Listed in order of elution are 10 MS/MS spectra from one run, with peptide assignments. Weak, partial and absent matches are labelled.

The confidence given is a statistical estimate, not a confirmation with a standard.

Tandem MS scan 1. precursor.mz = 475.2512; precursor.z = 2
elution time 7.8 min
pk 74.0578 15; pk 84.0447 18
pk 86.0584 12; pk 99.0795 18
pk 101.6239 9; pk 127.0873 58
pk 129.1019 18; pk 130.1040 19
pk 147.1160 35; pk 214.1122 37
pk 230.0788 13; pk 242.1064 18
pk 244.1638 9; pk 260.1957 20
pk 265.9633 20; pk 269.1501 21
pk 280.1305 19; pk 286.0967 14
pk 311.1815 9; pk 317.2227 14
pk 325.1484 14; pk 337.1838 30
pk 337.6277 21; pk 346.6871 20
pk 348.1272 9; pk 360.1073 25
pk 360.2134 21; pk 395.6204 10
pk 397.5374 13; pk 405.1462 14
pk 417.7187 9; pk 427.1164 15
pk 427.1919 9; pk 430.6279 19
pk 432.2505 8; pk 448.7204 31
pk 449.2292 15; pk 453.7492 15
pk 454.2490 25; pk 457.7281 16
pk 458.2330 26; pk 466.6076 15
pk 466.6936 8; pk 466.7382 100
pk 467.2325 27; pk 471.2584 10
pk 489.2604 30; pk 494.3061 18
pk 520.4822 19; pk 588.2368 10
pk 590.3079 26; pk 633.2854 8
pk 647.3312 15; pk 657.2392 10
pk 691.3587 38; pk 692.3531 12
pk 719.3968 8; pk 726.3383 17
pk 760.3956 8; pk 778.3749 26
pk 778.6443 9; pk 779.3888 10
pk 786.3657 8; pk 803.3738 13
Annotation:
260.1957  y2
317.2227  y3
432.2505  y4
489.2604  y5
590.3079  y6
691.3587  y7
633.2854  b6
803.3738  b8
129.1019  y1-H2O
471.2584  y5-H2O
337.1838  y7-H2O^2+
760.3956  y8-H2O
786.3657  b8-NH3
466.7382  precursor-NH3^2+
Candidate: K[Carbamyl]STTGDGLK (0.75) or [Carbamyl]-KSTTGDGLK (0.15)
Same sequence; the site is what is uncertain.

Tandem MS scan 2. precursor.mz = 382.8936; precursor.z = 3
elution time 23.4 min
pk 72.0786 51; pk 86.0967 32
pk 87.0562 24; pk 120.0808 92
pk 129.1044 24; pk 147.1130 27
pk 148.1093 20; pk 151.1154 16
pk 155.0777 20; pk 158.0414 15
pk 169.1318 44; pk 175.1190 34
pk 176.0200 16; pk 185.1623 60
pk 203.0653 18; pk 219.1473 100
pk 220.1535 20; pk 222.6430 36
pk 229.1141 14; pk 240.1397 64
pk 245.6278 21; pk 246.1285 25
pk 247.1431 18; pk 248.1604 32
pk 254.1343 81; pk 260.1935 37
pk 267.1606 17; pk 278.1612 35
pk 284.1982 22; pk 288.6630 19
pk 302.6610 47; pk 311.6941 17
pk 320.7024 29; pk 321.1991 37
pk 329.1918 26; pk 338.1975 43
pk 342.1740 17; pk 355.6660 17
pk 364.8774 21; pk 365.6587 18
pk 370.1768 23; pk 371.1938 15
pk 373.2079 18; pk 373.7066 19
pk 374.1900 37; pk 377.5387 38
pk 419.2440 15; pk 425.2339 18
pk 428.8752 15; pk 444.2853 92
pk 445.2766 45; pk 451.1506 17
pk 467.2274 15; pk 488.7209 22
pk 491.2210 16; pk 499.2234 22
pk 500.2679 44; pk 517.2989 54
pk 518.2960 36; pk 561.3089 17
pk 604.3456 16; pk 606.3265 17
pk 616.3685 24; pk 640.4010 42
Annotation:
147.1130  y1
248.1604  y2
444.2853  y4
222.6430  y4^2+
640.4010  y6
320.7024  y6^2+
254.1343  b4^2+
302.6610  b5^2+
311.6941  y6-H2O^2+
245.6278  b4-NH3^2+
129.1044  a1
72.0786  immonium V
87.0562  immonium N
Candidate: [Formyl]-KHNVPVPVTK (0.70)

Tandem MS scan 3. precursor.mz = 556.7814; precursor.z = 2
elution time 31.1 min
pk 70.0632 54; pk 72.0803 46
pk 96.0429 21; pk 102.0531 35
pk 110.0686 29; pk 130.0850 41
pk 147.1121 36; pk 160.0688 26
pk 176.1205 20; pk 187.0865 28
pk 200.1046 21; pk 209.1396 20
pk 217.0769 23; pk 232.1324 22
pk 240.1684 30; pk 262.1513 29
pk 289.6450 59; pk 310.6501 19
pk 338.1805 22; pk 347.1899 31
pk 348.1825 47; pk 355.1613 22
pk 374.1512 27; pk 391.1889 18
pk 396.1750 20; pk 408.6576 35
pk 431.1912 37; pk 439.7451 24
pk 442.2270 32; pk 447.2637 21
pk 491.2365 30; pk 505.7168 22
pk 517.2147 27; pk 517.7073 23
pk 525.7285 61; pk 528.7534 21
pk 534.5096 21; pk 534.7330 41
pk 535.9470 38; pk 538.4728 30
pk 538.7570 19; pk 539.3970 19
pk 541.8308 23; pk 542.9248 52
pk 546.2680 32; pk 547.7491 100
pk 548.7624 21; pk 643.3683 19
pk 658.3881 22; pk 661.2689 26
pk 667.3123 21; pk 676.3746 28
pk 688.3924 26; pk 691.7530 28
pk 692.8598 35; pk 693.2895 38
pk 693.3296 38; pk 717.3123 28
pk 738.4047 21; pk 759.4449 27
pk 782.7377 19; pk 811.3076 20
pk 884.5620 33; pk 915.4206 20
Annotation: nothing assigned
Candidate: unknown

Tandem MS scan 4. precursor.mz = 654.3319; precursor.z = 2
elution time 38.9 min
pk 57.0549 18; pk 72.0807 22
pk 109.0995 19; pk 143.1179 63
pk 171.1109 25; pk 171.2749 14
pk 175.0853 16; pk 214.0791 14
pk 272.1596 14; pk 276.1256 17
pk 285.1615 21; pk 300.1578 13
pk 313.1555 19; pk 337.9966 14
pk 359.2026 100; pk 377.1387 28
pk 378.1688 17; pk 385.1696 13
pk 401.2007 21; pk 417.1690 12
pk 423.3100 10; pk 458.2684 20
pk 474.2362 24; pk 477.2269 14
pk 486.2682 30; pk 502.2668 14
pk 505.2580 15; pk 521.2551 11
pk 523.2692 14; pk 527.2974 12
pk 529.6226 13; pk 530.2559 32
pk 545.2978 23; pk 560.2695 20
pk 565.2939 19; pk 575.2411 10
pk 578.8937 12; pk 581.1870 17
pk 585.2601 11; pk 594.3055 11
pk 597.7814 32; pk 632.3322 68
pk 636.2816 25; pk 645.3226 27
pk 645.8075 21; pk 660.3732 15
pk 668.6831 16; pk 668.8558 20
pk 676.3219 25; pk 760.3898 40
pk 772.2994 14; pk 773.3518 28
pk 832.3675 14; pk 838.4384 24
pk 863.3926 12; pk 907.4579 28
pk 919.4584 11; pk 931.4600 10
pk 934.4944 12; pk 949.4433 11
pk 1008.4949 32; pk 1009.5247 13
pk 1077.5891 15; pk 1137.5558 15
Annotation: nothing assigned
Candidate: not identified

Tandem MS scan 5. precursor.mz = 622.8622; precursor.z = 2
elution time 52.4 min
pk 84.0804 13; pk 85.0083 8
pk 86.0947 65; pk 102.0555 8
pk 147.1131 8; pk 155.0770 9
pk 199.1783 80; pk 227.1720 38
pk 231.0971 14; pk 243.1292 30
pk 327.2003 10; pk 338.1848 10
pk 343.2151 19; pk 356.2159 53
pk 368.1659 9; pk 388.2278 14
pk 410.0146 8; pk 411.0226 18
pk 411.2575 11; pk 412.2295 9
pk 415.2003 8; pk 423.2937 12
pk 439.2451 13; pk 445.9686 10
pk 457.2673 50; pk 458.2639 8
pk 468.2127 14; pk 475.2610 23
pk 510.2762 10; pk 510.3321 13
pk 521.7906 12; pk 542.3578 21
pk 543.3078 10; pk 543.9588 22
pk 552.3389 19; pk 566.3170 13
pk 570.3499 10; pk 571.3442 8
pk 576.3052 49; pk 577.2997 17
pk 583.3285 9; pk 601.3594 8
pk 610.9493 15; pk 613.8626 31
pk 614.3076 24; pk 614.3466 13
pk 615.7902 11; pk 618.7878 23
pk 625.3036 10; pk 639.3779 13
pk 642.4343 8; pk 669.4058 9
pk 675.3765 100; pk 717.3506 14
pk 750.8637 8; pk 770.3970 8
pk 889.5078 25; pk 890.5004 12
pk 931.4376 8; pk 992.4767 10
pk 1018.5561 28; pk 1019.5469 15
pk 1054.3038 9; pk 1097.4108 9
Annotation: nothing assigned
Candidate: no reliable match

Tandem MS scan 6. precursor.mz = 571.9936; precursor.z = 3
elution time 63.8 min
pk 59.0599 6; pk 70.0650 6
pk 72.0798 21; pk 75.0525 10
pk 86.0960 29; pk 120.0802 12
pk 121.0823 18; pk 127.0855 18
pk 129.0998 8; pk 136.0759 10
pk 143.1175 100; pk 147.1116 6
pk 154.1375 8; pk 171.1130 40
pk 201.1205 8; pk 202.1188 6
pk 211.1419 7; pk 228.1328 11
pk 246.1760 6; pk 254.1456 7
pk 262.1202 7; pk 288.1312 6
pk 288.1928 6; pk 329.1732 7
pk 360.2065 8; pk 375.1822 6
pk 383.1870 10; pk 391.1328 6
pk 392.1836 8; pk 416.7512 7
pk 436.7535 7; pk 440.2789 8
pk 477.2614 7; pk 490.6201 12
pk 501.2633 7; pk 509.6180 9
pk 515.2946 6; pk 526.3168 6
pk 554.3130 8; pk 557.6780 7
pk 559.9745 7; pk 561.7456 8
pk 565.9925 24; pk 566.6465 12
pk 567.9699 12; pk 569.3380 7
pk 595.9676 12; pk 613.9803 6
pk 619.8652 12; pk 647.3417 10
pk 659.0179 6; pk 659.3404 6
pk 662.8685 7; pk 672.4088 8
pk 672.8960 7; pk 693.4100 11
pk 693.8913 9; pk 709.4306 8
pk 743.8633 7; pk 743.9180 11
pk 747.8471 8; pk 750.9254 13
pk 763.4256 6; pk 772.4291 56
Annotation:
147.1116  y1
246.1760  y2
709.4306  y7
569.3380  y11^2+
619.8652  y12^2+
743.9180  y14^2+
772.4291  y15^2+
171.1130  b2
228.1328  b3
129.0998  y1-H2O
763.4256  y15-H2O^2+
143.1175  a2
565.9925  precursor-H2O^3+
72.0798  immonium V
86.0960  immonium L/I
120.0802  immonium F
Candidate: GLGTFTSGLK[Carbamyl]GGVHIVK (0.35)

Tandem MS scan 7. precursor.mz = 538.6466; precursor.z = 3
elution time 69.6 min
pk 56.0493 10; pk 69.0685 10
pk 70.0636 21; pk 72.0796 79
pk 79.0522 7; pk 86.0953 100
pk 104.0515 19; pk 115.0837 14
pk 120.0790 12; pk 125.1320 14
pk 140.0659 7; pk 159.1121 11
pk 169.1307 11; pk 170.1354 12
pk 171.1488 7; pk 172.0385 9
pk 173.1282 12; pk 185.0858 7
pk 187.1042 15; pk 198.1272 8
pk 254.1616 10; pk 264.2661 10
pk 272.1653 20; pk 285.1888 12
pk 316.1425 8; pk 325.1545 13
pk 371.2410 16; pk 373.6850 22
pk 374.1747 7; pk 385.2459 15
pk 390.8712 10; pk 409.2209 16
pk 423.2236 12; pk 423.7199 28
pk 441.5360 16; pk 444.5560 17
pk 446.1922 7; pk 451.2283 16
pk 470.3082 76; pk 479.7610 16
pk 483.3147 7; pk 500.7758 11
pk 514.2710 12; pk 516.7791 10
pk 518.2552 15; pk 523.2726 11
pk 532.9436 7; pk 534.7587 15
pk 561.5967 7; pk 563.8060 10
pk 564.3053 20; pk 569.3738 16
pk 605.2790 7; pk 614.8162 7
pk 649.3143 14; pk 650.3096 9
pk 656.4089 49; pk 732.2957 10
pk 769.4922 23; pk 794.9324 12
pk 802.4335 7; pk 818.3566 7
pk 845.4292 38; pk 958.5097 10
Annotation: nothing assigned
Candidate: not identified

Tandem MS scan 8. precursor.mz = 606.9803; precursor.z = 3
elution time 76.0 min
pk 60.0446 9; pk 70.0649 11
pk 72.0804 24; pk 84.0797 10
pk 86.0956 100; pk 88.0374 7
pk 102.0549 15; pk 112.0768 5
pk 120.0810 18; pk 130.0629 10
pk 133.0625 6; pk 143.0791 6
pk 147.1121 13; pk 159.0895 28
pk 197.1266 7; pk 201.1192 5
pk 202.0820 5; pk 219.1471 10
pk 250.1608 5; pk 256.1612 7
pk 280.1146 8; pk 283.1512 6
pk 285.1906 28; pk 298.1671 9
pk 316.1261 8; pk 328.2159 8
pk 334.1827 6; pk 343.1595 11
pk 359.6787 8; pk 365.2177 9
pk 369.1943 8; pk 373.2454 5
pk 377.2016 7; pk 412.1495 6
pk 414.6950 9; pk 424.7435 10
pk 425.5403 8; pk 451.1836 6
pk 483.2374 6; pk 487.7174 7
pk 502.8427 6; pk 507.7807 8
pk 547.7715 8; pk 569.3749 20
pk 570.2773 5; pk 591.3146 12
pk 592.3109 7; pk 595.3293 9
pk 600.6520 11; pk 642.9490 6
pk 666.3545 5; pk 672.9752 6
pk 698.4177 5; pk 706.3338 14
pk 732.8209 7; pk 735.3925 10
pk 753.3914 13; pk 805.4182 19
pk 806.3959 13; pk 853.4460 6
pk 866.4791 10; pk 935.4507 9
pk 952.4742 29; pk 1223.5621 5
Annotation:
147.1121  y1
365.2177  y3
591.3146  y5
706.3338  y6
952.4742  y8
595.3293  b5
298.1671  b5^2+
753.3914  b7
377.2016  b7^2+
866.4791  b8
201.1192  y2-NH3
935.4507  y8-NH3
735.3925  b7-H2O
424.7435  b8-H2O^2+
600.6520  precursor-H2O^3+
60.0446  immonium S
70.0649  immonium P
72.0804  immonium V
84.0797  immonium K-NH3
86.0956  immonium L/I
88.0374  immonium D
102.0549  immonium E
120.0810  immonium F
Candidate: RNPNLASLFVDPEFAK picked at isotope +1 (0.75)

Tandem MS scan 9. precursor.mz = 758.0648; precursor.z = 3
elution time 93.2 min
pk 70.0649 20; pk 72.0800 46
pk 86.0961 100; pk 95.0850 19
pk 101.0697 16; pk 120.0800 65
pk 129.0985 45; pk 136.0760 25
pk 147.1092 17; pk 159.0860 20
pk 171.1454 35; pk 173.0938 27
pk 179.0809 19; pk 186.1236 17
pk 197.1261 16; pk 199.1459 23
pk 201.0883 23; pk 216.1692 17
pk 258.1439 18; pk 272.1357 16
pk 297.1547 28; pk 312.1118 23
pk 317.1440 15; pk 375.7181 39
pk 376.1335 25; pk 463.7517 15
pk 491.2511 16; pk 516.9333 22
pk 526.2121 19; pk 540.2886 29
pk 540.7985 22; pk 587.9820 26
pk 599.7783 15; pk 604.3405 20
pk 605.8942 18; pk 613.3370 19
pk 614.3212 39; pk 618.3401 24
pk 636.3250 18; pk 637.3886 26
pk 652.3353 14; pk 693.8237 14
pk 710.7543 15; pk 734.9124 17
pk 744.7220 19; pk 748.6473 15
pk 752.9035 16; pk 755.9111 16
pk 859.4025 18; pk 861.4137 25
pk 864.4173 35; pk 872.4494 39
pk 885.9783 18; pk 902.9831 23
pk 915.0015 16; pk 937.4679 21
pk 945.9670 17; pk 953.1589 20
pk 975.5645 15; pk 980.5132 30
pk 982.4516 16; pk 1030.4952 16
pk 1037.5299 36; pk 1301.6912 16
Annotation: nothing assigned
Candidate: no peptide assigned

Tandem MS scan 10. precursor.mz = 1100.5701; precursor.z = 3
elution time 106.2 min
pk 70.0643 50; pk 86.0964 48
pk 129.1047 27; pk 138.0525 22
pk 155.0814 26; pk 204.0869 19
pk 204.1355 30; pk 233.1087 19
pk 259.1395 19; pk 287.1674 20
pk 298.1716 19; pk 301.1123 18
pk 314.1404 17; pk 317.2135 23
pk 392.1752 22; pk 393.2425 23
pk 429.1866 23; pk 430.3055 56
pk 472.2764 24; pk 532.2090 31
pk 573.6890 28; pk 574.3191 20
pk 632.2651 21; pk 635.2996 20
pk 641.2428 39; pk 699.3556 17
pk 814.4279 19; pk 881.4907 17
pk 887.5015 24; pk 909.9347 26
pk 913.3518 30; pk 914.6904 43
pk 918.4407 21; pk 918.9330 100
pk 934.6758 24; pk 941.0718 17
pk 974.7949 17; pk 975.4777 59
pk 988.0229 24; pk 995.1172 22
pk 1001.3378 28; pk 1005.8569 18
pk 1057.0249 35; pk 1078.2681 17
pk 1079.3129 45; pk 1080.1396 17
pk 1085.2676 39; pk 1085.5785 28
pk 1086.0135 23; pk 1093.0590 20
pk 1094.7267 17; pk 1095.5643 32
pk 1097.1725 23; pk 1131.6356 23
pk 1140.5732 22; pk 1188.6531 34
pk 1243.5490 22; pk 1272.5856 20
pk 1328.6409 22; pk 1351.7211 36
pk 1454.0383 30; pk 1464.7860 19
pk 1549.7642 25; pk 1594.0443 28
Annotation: nothing assigned
Candidate: unidentified

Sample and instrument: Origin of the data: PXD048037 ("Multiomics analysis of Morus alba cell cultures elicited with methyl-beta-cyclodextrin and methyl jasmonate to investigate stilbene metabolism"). The sample comes from Morus alba. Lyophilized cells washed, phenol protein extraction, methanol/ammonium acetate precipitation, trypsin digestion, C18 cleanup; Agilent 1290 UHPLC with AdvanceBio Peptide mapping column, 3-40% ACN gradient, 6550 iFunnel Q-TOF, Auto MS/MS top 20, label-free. Experimental condition: material: suspension culture cells; extract: total protein, phenol extraction, tryptic digest. Peptides were generated by digestion with trypsin. Spectra from 6550 iFunnel Q-TOF LC/MS, fragmentation method CID.